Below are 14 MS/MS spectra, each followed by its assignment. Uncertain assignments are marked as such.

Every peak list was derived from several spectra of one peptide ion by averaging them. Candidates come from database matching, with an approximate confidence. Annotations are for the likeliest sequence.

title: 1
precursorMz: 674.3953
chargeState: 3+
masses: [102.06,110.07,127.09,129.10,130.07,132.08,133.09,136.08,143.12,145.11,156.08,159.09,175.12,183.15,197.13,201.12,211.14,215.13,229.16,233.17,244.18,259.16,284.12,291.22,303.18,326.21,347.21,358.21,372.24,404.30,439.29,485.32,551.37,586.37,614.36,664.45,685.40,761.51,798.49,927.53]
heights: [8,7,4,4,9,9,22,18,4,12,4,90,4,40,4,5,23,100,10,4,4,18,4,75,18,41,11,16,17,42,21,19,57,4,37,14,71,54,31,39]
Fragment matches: imm E (102.06) | tag ion (145.11) | imm W (159.09) | internal PI-CO (183.15) | internal PI (211.14) | b1 (244.18) | y1 (291.22) | internal PIF (358.21) | b2 (372.24) | y2 (404.30) | b3 (485.32) | y3 (551.37) | a4 (586.37) | b4 (614.36) | y4 (664.45) | b5 (685.40) | y5 (761.51) | b6 (798.49) | b7 (927.53)
Possible peptides:
* [+144.1021]-VQLEALEFWPIFIK[+144.1021] | 99%
Modifications: an iTRAQ 4-plex tag on the N-terminus and an iTRAQ 4-plex tag on K14 | Formula: C95[13C]6H153N19[15N]2O22 | Share of listed intensity explained: 67%

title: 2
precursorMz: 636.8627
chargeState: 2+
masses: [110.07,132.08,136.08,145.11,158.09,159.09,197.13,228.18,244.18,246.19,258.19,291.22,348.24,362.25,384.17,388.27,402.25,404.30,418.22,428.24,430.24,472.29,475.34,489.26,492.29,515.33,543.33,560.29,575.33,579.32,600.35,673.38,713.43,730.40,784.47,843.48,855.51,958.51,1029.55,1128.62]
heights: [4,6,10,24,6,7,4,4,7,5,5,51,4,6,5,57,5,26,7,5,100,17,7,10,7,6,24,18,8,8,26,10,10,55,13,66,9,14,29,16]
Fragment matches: tag ion (145.11) | y1-NH3 (158.09) | imm W (159.09) | b1 (244.18) | a3 (402.25) | y3 (418.22) | b3 (430.24) | y4 (489.26) | a4 (515.33) | b4 (543.33) | y5 (560.29) | b5 (600.35) | y6 (673.38) | b6 (713.43) | y7 (730.40) | b7 (784.47) | y8 (843.48) | b8 (855.51) | y9 (958.51) | y10 (1029.55)
Possible peptides:
* [+144.1021]-VADIGLAAWGR | 99%
Modifications: an iTRAQ 4-plex tag on the N-terminus | Formula: C55[13C]3H93N16[15N]O15 | Share of listed intensity explained: 64%

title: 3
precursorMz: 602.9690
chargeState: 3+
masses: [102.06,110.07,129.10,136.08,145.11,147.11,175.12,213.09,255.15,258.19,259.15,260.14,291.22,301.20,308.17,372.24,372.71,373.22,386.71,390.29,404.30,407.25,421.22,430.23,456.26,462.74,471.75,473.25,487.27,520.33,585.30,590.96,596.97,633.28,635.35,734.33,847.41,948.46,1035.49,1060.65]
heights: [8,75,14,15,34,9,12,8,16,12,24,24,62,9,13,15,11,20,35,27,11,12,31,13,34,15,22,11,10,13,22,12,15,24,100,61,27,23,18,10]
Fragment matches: imm H (110.07) | imm Y (136.08) | tag ion (145.11) | y1 (175.12) | y2-NH3 (255.15) | b1 (308.17) | b5(2+) (386.71) | b2 (407.25) | b6-H2O(2+) (421.22) | b6(2+) (430.23) | b7-H2O(2+) (471.75) | y4 (473.25) | b3 (520.33) | precursor-H2O(3+) (596.97) | y5 (633.28) | b4 (635.35) | y6 (734.33) | y7 (847.41) | y8 (948.46) | y9 (1035.49)
Possible peptides:
* [+144.1021]-YVLDHSTITC[+57.0215]NSPR | 99%
Modifications: an iTRAQ 4-plex tag on the N-terminus and carbamidomethylation on C10 | Formula: C74[13C]3H123N22[15N]O25S | Share of listed intensity explained: 62%

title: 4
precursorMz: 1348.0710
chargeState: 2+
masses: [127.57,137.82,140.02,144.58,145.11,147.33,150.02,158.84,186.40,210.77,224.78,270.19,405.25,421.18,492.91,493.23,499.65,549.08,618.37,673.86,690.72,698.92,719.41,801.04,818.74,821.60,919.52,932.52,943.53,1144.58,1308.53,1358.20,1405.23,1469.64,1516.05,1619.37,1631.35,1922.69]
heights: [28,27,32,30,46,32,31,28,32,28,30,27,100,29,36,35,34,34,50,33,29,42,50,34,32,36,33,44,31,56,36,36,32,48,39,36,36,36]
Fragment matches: tag ion (145.11) | y2 (405.25) | y4 (618.37) | y5 (719.41) | y7 (932.52) | y9 (1144.58)
Possible peptides:
* [+144.1021]-YMM[+15.9949]DDDNNM[+15.9949]MNPDNVTNVNK[+144.1021] | 25%
* [+144.1021]-YMM[+15.9949]DDDNNMM[+15.9949]NPDNVTNVNK[+144.1021] | 20%
* [+144.1021]-YM[+15.9949]MDDDNNM[+15.9949]MNPDNVTNVNK[+144.1021] | 15%
* [+144.1021]-YM[+15.9949]M[+15.9949]DDDNNMMNPDNVTNVNK[+144.1021] | 15%
* other | 25%

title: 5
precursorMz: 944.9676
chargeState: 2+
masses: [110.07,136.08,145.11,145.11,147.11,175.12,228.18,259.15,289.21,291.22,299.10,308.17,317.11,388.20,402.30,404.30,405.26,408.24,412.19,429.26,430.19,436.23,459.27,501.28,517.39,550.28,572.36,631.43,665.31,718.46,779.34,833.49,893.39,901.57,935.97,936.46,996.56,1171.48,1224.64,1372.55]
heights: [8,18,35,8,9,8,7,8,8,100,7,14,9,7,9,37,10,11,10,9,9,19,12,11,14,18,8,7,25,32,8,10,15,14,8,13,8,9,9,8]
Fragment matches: imm Y (136.08) | tag ion (145.11) | y1 (291.22) | internal DSN-H2O (299.10) | b1 (308.17) | internal DSN (317.11) | y2 (404.30) | a3 (408.24) | internal DSNL (430.19) | b3 (436.23) | y3 (517.39) | b4 (550.28) | y4 (631.43) | b5 (665.31) | y5 (718.46) | b6 (779.34) | y6 (833.49) | b7 (893.39) | precursor-H2O(2+) (935.97) | precursor-NH3(2+) (936.46) | y7 (996.56) | b9 (1171.48) | y9 (1224.64) | b11 (1372.55)
Possible peptides:
* [+144.1021]-YGANDNNYDSNLLK[+144.1021] | 99%
Modifications: an iTRAQ 4-plex tag on the N-terminus and an iTRAQ 4-plex tag on K14 | Formula: C76[13C]6H125N21[15N]2O28 | Share of listed intensity explained: 75%

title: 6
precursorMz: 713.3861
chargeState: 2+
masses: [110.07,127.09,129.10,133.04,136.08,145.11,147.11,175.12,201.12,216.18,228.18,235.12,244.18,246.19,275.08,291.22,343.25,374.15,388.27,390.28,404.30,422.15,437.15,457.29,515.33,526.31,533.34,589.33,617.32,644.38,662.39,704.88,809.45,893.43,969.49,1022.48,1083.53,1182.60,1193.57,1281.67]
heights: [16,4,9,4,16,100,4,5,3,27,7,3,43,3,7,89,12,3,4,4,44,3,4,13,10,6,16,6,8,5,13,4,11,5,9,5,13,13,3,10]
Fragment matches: imm C(cam) (133.04) | tag ion (145.11) | a1 (216.18) | b1 (244.18) | internal NC[+57.0215] (275.08) | y1 (291.22) | b2 (343.25) | internal VNC[+57.0215] (374.15) | y2 (404.30) | internal NC[+57.0215]F (422.15) | internal C[+57.0215]FE (437.15) | b3 (457.29) | y3-H2O (515.33) | y3 (533.34) | a4 (589.33) | b4 (617.32) | y4-H2O (644.38) | y4 (662.39) | precursor-NH3(2+) (704.88) | y5 (809.45) | b6 (893.43) | y6 (969.49) | b7 (1022.48) | y7 (1083.53) | y8 (1182.60)
Possible peptides:
* [+144.1021]-VVNC[+57.0215]FEELK[+144.1021] | 99%
Modifications: an iTRAQ 4-plex tag on the N-terminus, carbamidomethylation on C4 and an iTRAQ 4-plex tag on K9 | Formula: C58[13C]6H104N14[15N]2O18S | Share of listed intensity explained: 83%

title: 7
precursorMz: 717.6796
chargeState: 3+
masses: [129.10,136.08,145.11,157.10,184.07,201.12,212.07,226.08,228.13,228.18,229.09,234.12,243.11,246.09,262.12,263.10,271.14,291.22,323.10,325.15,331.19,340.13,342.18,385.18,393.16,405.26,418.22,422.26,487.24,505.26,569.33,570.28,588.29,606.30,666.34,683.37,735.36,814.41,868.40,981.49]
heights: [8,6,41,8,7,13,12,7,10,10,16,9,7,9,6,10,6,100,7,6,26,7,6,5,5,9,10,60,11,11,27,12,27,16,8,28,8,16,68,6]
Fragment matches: tag ion (145.11) | internal IN (228.13) | internal NN (229.09) | internal NF-CO (234.12) | internal NQ (243.11) | internal MN (246.09) | internal NF (262.12) | internal FD (263.10) | y1 (291.22) | b1 (331.19) | internal INN (342.18) | internal MNF (393.16) | b2 (418.22) | y2 (422.26) | b3-H2O (487.24) | b3 (505.26) | y3 (569.33) | b4-H2O (588.29) | b4 (606.30) | y4-NH3 (666.34) | y4 (683.37) | b5-H2O (735.36) | y5 (814.41) | b6 (868.40) | b7 (981.49)
Possible peptides:
* [+144.1021]-WSSTFDINNQMNFMK[+144.1021] | 99%
Modifications: an iTRAQ 4-plex tag on the N-terminus and an iTRAQ 4-plex tag on K15 | Formula: C90[13C]6H143N23[15N]2O27S2 | Share of listed intensity explained: 82%

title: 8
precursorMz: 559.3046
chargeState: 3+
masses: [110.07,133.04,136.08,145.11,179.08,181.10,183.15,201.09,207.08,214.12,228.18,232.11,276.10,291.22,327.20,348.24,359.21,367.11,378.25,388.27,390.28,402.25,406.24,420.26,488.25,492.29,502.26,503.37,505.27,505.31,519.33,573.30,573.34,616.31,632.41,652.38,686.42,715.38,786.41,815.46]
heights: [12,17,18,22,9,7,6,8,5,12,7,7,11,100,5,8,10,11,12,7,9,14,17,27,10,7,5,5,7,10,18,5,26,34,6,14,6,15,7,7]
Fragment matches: tag ion (145.11) | internal AE (201.09) | y1 (291.22) | b2 (359.21) | y2-H2O (402.25) | y2 (420.26) | b3 (488.25) | y3 (519.33) | b4 (616.31) | y4 (632.41) | b5 (715.38) | b6 (786.41)
Possible peptides:
* [+144.1021]-VDEQVAEELVEK[+144.1021] | 99%
Modifications: an iTRAQ 4-plex tag on the N-terminus and an iTRAQ 4-plex tag on K12 | Formula: C67[13C]6H122N16[15N]2O26 | Share of listed intensity explained: 50%

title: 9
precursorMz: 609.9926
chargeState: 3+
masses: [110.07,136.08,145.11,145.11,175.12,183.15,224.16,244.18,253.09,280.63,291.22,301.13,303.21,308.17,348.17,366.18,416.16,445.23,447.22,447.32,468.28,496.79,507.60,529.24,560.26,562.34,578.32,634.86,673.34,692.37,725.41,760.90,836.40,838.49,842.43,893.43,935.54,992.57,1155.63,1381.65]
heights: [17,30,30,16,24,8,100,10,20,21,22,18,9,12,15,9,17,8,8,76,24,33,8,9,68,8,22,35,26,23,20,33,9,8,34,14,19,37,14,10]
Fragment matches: imm H (110.07) | imm Y (136.08) | tag ion (145.11) | y1 (175.12) | y2(2+) (224.16) | internal HD (253.09) | b3(2+) (280.63) | b1 (308.17) | internal HDL (366.18) | b2 (445.23) | b6(2+) (447.22) | y2 (447.32) | y6(2+) (468.28) | y7(2+) (496.79) | y11(3+) (507.60) | internal HDLY (529.24) | b3 (560.26) | y3 (562.34) | y8(2+) (578.32) | y9(2+) (634.86) | b4 (673.34) | y10(2+) (692.37) | y4 (725.41) | y11(2+) (760.90) | b5 (836.40) | y5 (838.49) | b6 (893.43) | y6 (935.54) | y7 (992.57) | y8 (1155.63) | b10 (1381.65)
Possible peptides:
* [+144.1021]-YHDLYGPIYDK[+144.1021]R | 99%
Modifications: an iTRAQ 4-plex tag on the N-terminus and an iTRAQ 4-plex tag on K11 | Formula: C80[13C]6H126N20[15N]2O22 | Share of listed intensity explained: 84%

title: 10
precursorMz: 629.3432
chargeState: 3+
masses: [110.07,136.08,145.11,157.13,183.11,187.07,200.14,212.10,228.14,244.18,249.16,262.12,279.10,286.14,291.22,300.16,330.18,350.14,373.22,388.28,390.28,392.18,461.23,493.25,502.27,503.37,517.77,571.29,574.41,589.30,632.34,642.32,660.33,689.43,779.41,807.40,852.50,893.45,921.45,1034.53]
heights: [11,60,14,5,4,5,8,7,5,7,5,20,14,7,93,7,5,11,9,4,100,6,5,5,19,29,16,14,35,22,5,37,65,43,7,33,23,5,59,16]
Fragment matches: imm Y (136.08) | tag ion (145.11) | internal DA (187.07) | internal NL-CO (200.14) | internal NL (228.14) | b1 (244.18) | internal FN (262.12) | internal YD (279.10) | y1 (291.22) | internal DAI (300.16) | internal YDA (350.14) | b2 (373.22) | y2 (390.28) | internal LYD (392.18) | b3 (502.27) | y3 (503.37) | b4-H2O (571.29) | y4 (574.41) | b4 (589.30) | a5 (632.34) | b5-H2O (642.32) | b5 (660.33) | y5 (689.43) | a6 (779.41) | b6 (807.40) | y6 (852.50) | a7 (893.45) | b7 (921.45) | b8 (1034.53)
Possible peptides:
* [+144.1021]-VEESAFNLYDAIVK[+144.1021] | 99%
Modifications: an iTRAQ 4-plex tag on the N-terminus and an iTRAQ 4-plex tag on K14 | Formula: C81[13C]6H136N18[15N]2O26 | Share of listed intensity explained: 91%

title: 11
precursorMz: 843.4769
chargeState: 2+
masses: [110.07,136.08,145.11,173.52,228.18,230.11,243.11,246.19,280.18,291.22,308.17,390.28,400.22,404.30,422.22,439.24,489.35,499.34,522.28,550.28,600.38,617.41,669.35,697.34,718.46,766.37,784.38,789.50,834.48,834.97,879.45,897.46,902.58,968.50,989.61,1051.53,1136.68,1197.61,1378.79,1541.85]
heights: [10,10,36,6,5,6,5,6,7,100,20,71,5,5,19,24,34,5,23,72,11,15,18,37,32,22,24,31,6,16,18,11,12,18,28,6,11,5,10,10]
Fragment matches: imm Y (136.08) | tag ion (145.11) | internal TQ (230.11) | internal NQ (243.11) | a1 (280.18) | y1 (291.22) | b1 (308.17) | y2 (390.28) | internal ATQV (400.22) | b2 (422.22) | y3 (489.35) | a3 (522.28) | b3 (550.28) | y4-NH3 (600.38) | y4 (617.41) | a4 (669.35) | b4 (697.34) | y5 (718.46) | b5-H2O (766.37) | b5 (784.38) | y6 (789.50) | precursor-H2O(2+) (834.48) | precursor-NH3(2+) (834.97) | b6-H2O (879.45) | b6 (897.46) | y7 (902.58) | b7 (968.50) | y8 (989.61) | b8-H2O (1051.53) | y9 (1136.68) | b9 (1197.61) | y11 (1378.79)
Possible peptides:
* [+144.1021]-YNQFSLATQVVK[+144.1021] | 99%
Modifications: an iTRAQ 4-plex tag on the N-terminus and an iTRAQ 4-plex tag on K12 | Formula: C72[13C]6H124N18[15N]2O21 | Share of listed intensity explained: 91%

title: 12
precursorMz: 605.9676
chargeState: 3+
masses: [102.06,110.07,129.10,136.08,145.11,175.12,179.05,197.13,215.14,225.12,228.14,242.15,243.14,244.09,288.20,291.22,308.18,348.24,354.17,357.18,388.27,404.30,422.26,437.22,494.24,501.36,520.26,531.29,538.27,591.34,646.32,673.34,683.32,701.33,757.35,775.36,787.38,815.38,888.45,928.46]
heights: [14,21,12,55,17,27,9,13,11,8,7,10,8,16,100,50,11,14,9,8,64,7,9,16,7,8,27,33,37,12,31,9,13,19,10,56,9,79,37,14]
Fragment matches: imm E (102.06) | imm Y (136.08) | tag ion (145.11) | y1 (175.12) | internal LE-CO (215.14) | internal LE-H2O (225.12) | internal NI (228.14) | internal LE (243.14) | internal DQ (244.09) | y2 (288.20) | b1 (308.18) | internal QDI (357.18) | b2 (437.22) | b3-H2O (520.26) | y4 (531.29) | b3 (538.27) | y5 (646.32) | a4 (673.34) | b4-H2O (683.32) | b4 (701.33) | y6-H2O (757.35) | y6 (775.36) | a5 (787.38) | b5 (815.38) | y7 (888.45) | b6 (928.46)
Possible peptides:
* [+144.1021]-YETYNILEDQDIR | 99%
Modifications: an iTRAQ 4-plex tag on the N-terminus | Formula: C77[13C]3H122N19[15N]O28 | Share of listed intensity explained: 73%

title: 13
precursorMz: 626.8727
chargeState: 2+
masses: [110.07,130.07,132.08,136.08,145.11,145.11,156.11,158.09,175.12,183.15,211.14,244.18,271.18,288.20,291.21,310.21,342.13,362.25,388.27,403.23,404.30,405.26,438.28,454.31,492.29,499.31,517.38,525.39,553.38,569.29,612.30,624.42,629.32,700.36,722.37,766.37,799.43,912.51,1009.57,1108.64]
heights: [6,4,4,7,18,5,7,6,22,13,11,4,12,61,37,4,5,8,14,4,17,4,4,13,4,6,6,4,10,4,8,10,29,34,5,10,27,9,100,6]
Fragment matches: tag ion (145.11) | y1-NH3 (158.09) | y1 (175.12) | internal PL-CO (183.15) | internal PL (211.14) | b1 (244.18) | y2-NH3 (271.18) | y2 (288.20) | internal PLV (310.21) | internal PED (342.13) | y3 (403.23) | b3 (454.31) | a4 (525.39) | b4 (553.38) | y5-NH3 (612.30) | b5 (624.42) | y5 (629.32) | y6 (700.36) | y7 (799.43) | y8 (912.51) | y9 (1009.57)
Possible peptides:
* [+144.1021]-VPLVAPEDLR | 99%
Modifications: an iTRAQ 4-plex tag on the N-terminus | Formula: C54[13C]3H97N14[15N]O16 | Share of listed intensity explained: 72%

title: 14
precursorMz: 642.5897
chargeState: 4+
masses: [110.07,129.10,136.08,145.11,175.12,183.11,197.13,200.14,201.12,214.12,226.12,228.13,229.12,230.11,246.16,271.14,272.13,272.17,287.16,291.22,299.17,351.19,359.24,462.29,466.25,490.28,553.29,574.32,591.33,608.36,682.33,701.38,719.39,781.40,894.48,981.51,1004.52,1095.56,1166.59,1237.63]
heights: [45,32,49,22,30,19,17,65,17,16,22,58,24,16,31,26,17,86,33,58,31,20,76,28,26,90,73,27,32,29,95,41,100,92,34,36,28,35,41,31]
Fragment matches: imm H (110.07) | tag ion (145.11) | y1 (175.12) | internal SL-H2O (183.11) | internal NL-CO (200.14) | internal SL (201.12) | internal VN (214.12) | internal NL (228.13) | internal ID (229.12) | internal TQ (230.11) | b1 (246.16) | internal GVN (271.14) | internal DGV (272.13) | y2 (272.17) | internal NLA (299.17) | b2 (359.24) | a3 (462.29) | y4 (466.25) | b3 (490.28) | y5 (553.29) | b4 (591.33) | y6 (682.33) | b5-H2O (701.38) | b5 (719.39) | y7 (781.40) | y8 (894.48) | y9 (981.51) | b8 (1004.52) | y10 (1095.56) | y11 (1166.59) | y12 (1237.63)
Possible peptides:
* [+144.1021]-TLMTQIDGVNLAANSLVESGHPR | 99%
Modifications: an iTRAQ 4-plex tag on the N-terminus | Formula: C106[13C]3H183N32[15N]O36S | Share of listed intensity explained: 83%

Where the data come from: Source organism: Plasmodium falciparum. Precursors were fragmented using HCD.